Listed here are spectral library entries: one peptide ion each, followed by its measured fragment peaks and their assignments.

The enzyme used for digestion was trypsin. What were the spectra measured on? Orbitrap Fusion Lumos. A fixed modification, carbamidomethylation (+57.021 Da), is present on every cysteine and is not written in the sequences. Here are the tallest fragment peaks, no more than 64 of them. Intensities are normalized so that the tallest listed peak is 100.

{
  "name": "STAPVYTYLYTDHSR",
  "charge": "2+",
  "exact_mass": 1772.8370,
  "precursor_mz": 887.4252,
  "masses": [160.306, 169.133, 171.076, 175.118, 197.128, 198.086, 201.123, 242.113, 244.166, 399.207, 422.236, 615.289, 627.710, 778.346, 870.468, 891.425, 1054.485, 1155.539, 1300.568, 1318.604, 1417.646, 1514.720],
  "heights": [10, 51, 38, 20, 39, 11, 9, 14, 10, 55, 8, 22, 14, 54, 16, 44, 53, 92, 23, 100, 33, 46],
  "ion": ["", "internal PV-CO", "b2-H2O", "y1", "internal PV", "", "", "b3-H2O", "", "y3", "", "y5", "", "y6", "", "y7", "y8", "y9", "", "y10", "", "y12"]
}
Confidence: 99%

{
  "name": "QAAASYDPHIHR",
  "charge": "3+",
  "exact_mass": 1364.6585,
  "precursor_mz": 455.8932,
  "masses": [129.102, 136.076, 143.082, 147.113, 154.098, 155.082, 159.113, 166.061, 172.108, 175.119, 182.093, 185.165, 200.103, 207.124, 212.067, 223.108, 226.119, 229.093, 235.119, 244.166, 249.160, 251.103, 253.130, 254.114, 276.166, 279.098, 297.156, 312.178, 324.167, 325.153, 329.194, 350.686, 363.188, 366.130, 371.167, 393.188, 411.201, 425.263, 439.230, 501.293, 546.284, 550.262, 551.262, 562.321, 568.272, 603.310, 616.253, 641.364, 642.350, 659.375, 681.357, 682.359, 689.289, 700.362, 710.369, 725.351, 729.338, 774.404, 806.385, 882.450, 911.498, 937.461, 1024.495, 1095.537],
  "heights": [7, 15, 3, 3, 4, 6, 2, 3, 3, 15, 5, 4, 3, 3, 3, 7, 3, 4, 12, 2, 3, 4, 4, 5, 2, 3, 3, 13, 4, 3, 5, 6, 2, 4, 3, 3, 2, 26, 9, 3, 4, 2, 4, 48, 10, 4, 9, 3, 2, 100, 4, 9, 14, 6, 5, 3, 3, 10, 3, 2, 3, 5, 11, 5],
  "ion": ["", "immonium Y", "internal AA", "", "", "", "", "", "a2", "y1", "b2-H2O", "", "b2", "internal PH-CO", "", "internal SY-CO", "", "", "internal PH", "", "", "internal SY", "b3-H2O", "b3-NH3", "", "internal YD", "", "y2", "b4-H2O", "b4-NH3", "", "", "", "internal SYD", "", "", "b5-H2O", "y3", "", "", "", "", "", "y4", "", "", "", "", "y5-NH3", "y5", "", "", "b7-H2O", "", "", "", "", "y6", "", "", "", "y7", "y8", "y9"]
}
Confidence: 99%

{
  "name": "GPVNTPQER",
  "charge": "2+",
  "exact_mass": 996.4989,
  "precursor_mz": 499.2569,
  "masses": [101.067, 110.071, 120.080, 127.086, 129.102, 130.086, 133.043, 136.075, 147.113, 155.081, 169.133, 173.128, 175.119, 181.060, 185.091, 187.144, 198.087, 201.123, 225.098, 226.082, 235.118, 240.134, 244.165, 253.093, 259.122, 272.171, 304.162, 307.143, 317.175, 343.135, 369.143, 394.173, 405.204, 462.230, 481.204, 484.204, 497.161, 503.281, 509.282, 520.242, 529.271, 568.238, 568.769, 594.215, 611.349, 613.271, 614.315, 630.315, 632.324, 682.323, 711.366, 720.407, 726.353, 727.335, 729.373, 739.334, 744.362, 754.317, 781.390, 796.354, 843.417, 883.389, 932.490, 978.409],
  "heights": [19, 33, 12, 25, 100, 26, 20, 22, 50, 51, 13, 17, 54, 14, 13, 15, 18, 12, 23, 19, 26, 15, 15, 30, 24, 23, 16, 40, 54, 16, 12, 23, 16, 36, 72, 14, 12, 17, 31, 14, 51, 98, 15, 42, 32, 19, 13, 28, 28, 17, 14, 18, 15, 22, 61, 13, 86, 52, 27, 51, 34, 84, 25, 70],
  "ion": ["", "", "", "a2", "", "", "", "", "", "b2", "", "", "y1", "", "", "", "", "", "", "", "", "", "", "", "", "", "y2", "", "", "", "", "", "", "y8-NH3 2+", "", "", "", "", "", "", "y4", "", "", "", "", "", "", "y5", "", "", "", "", "y6-H2O", "y6-NH3", "", "", "y6", "", "", "", "", "", "", ""]
}
Confidence: 99%

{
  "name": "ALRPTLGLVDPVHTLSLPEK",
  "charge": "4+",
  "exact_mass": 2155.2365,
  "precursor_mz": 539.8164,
  "masses": [157.128, 166.086, 169.134, 171.113, 185.128, 185.165, 197.128, 215.104, 223.108, 226.119, 227.103, 249.160, 256.132, 283.141, 301.060, 312.155, 337.188, 341.230, 355.211, 373.209, 411.765, 417.216, 431.193, 448.220, 476.245, 486.294, 495.306, 500.252, 511.336, 521.319, 534.305, 552.319, 553.320, 573.323, 613.332, 624.420, 631.346, 635.356, 644.340, 652.414, 681.442, 684.409, 686.407, 709.436, 730.425, 732.372, 752.926, 753.417, 787.457, 794.526, 822.522, 845.431, 862.413, 863.415, 906.497, 924.516, 1023.582, 1033.573, 1102.627, 1120.635, 1217.645, 1235.668, 1236.648, 1334.732],
  "heights": [6, 6, 6, 7, 6, 5, 5, 4, 7, 16, 6, 10, 4, 4, 5, 4, 5, 7, 6, 38, 5, 6, 8, 43, 4, 4, 5, 5, 10, 15, 4, 5, 6, 5, 7, 32, 4, 4, 6, 16, 10, 4, 8, 100, 5, 4, 8, 5, 30, 26, 46, 11, 13, 14, 20, 76, 5, 5, 20, 99, 6, 59, 4, 20],
  "ion": ["", "", "internal PV-CO", "internal LG", "b2", "", "internal PV", "internal VD", "", "", "internal PE", "", "", "", "", "internal VDP", "", "b3", "internal RPT", "y3", "b8 2+", "", "", "", "", "y4", "", "", "", "b5-H2O", "", "", "", "y5", "", "a6", "", "internal PVHTLS", "", "b6", "a7", "", "y6", "b7", "", "", "y14 2+", "", "y7", "a8", "b8", "", "", "", "y8-H2O", "y8", "y9", "", "y10-H2O", "y10", "y11-H2O", "y11", "", "y12"]
}
Confidence: 99%